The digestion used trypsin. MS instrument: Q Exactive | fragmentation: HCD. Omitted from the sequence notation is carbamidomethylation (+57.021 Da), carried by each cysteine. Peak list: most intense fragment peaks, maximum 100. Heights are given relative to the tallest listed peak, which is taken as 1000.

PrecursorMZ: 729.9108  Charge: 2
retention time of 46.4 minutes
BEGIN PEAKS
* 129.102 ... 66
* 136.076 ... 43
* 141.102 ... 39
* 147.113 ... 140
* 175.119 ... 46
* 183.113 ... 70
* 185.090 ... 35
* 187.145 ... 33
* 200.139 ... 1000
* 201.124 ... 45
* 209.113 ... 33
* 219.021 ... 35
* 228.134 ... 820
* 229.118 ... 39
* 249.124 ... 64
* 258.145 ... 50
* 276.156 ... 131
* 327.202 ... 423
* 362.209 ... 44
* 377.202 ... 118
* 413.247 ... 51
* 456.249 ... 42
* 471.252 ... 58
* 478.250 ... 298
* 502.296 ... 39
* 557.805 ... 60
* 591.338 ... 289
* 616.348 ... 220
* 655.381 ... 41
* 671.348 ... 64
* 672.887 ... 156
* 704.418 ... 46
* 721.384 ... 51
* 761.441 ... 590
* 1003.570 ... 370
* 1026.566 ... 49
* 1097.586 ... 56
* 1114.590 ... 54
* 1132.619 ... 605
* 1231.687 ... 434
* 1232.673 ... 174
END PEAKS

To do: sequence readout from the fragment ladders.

The neutral mass is 1457.807 Da for the 2+ precursor at m/z 729.9108.

y ladder (C-terminus first), start = water + proton (19.018):
y1 147.113: +128.095 = K
y2 276.156: +129.043 = E
y3 377.202: +101.046 = T
y4 478.250: +101.048 = T
y5 591.338: +113.088 = L/I
y6 704.418: +113.080 = L/I
y7 761.441: +57.023 = G
y ion 1003.570: +242.129 = a gap, perhaps E + L/I, or K + N
y ion 1132.619: +129.049 = E
y ion 1231.687: +99.068 = V
Between the last y ion and the whole peptide (MH+): 227.13 = a gap, perhaps A + R, or L/I + N, or Q + V

b series, reading in from the N-terminus, initial value a proton (1.007):
b2 228.134: +227.127 = a gap, perhaps A + R, or L/I + N, or Q + V
b3 327.202: +99.068 = V
b4 456.249: +129.047 = E

From these steps alone: <227.127>VE<242.129>GLLTTEK. Leu and Ile weigh the same, so both are written L.

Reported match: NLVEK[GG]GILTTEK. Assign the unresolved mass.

The gap of 227.127 is NL, calculated 227.127.
The gap of 242.129 is K[GG], calculated 242.138.
Peptide mass: 1457.809 Da (calculated).

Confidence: very strong, 99%
Annotated peaks:
| m/z | ion |
|---|---|
| 200.139 | a2 |
| 228.134 | b2 |
| 1132.619 | y9 |
| 761.441 | y7 |
| 1231.687 | y10 |
| 327.202 | b3 |
| 1003.570 | y8 |
| 478.250 | y4 |
| 591.338 | y5 |
| 616.348 | y10++ |
| 672.887 | y11++ |
| 147.113 | y1 |
| 276.156 | y2 |
| 377.202 | y3 |
| 129.102 | y1-H2O |
| 557.805 | y9-H2O++ |
| 413.247 | internal K[GG]GI |
| 258.145 | y2-H2O |
| 704.418 | y6 |
| 201.124 | internal VE-CO |
| 456.249 | b4 |
| 502.296 | y8++ |
| 229.118 | internal VE |